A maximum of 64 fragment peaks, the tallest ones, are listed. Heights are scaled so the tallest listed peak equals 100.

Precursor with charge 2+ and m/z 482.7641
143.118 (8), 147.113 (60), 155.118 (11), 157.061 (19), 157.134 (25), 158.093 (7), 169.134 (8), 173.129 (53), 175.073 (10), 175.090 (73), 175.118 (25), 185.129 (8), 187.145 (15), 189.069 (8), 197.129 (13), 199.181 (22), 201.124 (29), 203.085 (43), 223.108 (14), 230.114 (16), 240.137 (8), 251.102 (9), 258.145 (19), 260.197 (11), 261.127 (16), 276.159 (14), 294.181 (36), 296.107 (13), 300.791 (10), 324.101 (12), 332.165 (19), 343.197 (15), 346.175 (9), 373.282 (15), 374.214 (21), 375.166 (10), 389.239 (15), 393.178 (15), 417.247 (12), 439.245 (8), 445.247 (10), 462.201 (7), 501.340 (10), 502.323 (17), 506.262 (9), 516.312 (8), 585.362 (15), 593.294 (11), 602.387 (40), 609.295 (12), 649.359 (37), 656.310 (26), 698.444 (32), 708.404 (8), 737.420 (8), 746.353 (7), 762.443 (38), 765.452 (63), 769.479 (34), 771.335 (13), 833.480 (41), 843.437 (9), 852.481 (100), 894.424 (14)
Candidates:
#1 MAIM(+15.99)LLEK: very high
PTMs: oxidation on M4
Chemical formula: C42H77N9O12S2
Calculated mass: 963.5133 Da
Error: +0.3 ppm
Intensity explained: 38%
Backbone bonds with an ion: 7 of 7
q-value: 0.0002
Fragment ions:
y1: 147.11
y2: 276.16
y3: 389.24
y4: 502.32
y5: 649.36
y6: 762.44
y7: 833.48
y7^2+: 417.25
b2: 203.09
y2-H2O: 258.15
y5-CH4SO: 585.36
y6-CH4SO: 698.44
y7-CH4SO: 769.48
a2: 175.09
int AIM(+15.99): 332.17
int IM(+15.99)L: 374.21
int AIM(+15.99)L: 445.25

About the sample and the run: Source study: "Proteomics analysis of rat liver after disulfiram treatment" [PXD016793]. Sampled organism(s): Rattus norvegicus. Conditions of this sample: strain: Sprague-Dawley; material: liver; treatment: none (standard diet alone); dose: 0 mg/kg body weight; medium: standard diet; time: 12 weeks. Cleaved with trypsin. The mass spectrometer used was Q Exactive, with HCD as the fragmentation method.